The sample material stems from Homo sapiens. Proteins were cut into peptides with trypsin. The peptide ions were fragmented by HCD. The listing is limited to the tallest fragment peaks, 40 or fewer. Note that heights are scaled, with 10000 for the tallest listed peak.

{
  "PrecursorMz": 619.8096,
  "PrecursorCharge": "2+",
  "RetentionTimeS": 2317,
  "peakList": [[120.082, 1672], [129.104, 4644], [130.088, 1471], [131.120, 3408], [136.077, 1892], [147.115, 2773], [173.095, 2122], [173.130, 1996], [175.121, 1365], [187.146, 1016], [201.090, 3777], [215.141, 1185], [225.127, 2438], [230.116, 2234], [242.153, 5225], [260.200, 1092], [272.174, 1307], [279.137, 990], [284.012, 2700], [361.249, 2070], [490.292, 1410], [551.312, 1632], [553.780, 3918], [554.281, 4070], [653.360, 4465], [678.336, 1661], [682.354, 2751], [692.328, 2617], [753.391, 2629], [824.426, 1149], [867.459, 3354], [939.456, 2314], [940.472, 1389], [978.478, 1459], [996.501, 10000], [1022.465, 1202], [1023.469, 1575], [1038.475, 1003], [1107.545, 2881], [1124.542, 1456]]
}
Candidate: IQEDVYETLK picked at isotope +1 (prob. 90%)
Modifications: none
Elemental formula: C55H88N12O20
Calculated monoisotopic mass: 1236.6238 Da
Matched intensity: 55%
Bond coverage: 7 of 9
Measured neutral mass: 1237.605 Da (M+1 peak)
Fragment matches:
129.10	y1-H2O
130.09	y1-NH3
136.08	immonium Y
147.12	y1
187.15	int. TL-CO
215.14	int. TL
225.13	b2-NH3
242.15	b2
260.20	y2
361.25	y3
490.29	y4
553.78	y9-H2O++
554.28	y9-H2O++ isotope
653.36	y5
867.46	y7
996.50	y8
1107.55	y9-NH3